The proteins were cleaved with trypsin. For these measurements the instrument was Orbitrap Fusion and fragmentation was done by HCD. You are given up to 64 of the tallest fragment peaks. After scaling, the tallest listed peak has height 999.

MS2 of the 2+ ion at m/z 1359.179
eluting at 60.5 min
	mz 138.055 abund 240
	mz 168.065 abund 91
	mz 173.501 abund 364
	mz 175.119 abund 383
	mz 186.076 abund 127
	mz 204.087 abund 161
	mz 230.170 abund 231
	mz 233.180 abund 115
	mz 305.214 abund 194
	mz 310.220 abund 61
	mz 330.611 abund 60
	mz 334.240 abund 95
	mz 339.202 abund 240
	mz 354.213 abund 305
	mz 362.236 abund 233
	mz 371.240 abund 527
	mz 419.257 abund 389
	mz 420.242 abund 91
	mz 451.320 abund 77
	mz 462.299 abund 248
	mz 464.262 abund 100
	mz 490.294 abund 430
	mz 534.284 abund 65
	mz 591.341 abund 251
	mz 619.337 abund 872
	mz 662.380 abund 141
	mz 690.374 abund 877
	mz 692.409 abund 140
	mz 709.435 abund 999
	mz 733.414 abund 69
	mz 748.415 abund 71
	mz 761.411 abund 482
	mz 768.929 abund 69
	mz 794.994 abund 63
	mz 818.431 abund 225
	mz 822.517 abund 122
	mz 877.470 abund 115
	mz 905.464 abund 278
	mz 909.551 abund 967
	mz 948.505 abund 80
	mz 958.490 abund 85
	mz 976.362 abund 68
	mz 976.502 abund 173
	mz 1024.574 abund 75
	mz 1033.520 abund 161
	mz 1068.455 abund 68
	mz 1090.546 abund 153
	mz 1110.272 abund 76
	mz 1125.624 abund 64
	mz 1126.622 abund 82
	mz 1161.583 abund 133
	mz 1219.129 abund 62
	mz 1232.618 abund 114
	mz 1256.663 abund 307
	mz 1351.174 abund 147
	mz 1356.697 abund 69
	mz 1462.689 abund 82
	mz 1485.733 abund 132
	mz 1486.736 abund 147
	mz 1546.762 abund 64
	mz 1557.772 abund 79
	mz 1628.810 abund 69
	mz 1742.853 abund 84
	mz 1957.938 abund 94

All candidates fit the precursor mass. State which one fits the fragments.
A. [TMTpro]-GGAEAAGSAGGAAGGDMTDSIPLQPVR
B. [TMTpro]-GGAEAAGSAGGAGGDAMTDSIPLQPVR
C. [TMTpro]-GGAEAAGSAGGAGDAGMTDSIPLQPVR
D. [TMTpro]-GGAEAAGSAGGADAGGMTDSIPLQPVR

A: [TMTpro]-GGAEAAGSAGGAAGGDMTDSIPLQPVR. Number of matched b and y ions: 22 for A, 20 for B, 20 for C and 20 for D.

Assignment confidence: 0.99
Peak identities:
175.119	y1
305.214	whole tag
334.240	a1
339.202	int(PLQ)
354.213	y3-NH3
362.236	b1
371.240	y3
419.257	b2
462.299	a3
490.294	b3
591.341	a4
619.337	b4
662.380	a5
690.374	b5
692.409	y6-NH3
709.435	y6
733.414	a6
761.411	b6
818.431	b7
822.517	y7
877.470	a8
905.464	b8
909.551	y8
948.505	a9
958.490	b9-H2O
976.502	b9
1024.574	y9
1033.520	b10
1090.546	b11
1125.624	y10
1126.622	y10 isotope
1161.583	b12
1232.618	b13
1256.663	y11
1485.733	y14
1486.736	y14 isotope